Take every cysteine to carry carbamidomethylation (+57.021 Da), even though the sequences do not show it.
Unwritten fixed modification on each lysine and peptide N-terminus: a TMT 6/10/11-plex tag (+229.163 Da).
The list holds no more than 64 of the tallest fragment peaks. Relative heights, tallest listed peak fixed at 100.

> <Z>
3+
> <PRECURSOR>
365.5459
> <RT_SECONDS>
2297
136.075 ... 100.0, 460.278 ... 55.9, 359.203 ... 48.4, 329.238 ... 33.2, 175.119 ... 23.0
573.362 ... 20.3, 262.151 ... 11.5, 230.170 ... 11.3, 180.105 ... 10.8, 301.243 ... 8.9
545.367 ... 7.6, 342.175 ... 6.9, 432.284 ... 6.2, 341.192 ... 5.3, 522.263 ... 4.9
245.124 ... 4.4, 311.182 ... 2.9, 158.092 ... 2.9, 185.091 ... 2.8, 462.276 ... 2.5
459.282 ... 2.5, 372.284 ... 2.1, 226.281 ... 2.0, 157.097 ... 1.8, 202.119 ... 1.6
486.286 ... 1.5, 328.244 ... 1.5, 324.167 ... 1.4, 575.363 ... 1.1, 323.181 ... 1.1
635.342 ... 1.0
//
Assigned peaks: {"imm. Y": 136.075, "int(PS-CO)": 157.097, "y1-NH3+": 158.092, "y1+": 175.119, "y3++": 180.105, "int(PS)": 185.091, "tag ion": 230.170, "y2-NH3+": 245.124, "y2+": 262.151, "a1+": 301.243, "b1+": 329.238, "y3-H2O+": 341.192, "y3-NH3+": 342.175, "y3+": 359.203, "a2+": 432.284, "b2+": 460.278, "y4+": 522.263, "a3+": 545.367, "b3+": 573.362}
Candidate: VMLYPSR, probability 99%
PTMs: only the fixed ones | Chemical formula: C47[13C]4H84N11[15N]O12S | Explained intensity: 95% | Bonds covered: 6 of 6 | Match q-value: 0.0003 | Taxon: Homo sapiens

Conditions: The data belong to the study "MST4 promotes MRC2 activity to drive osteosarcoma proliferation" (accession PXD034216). The sample material stems from Homo sapiens. Recorded for this sample: strain: SaOS-2; material: osteosarcoma cells; tmt mix: MST4 overexpression and empty vector control, three replicates each. The digesting enzyme was trypsin. Instrument: Orbitrap Fusion, HCD.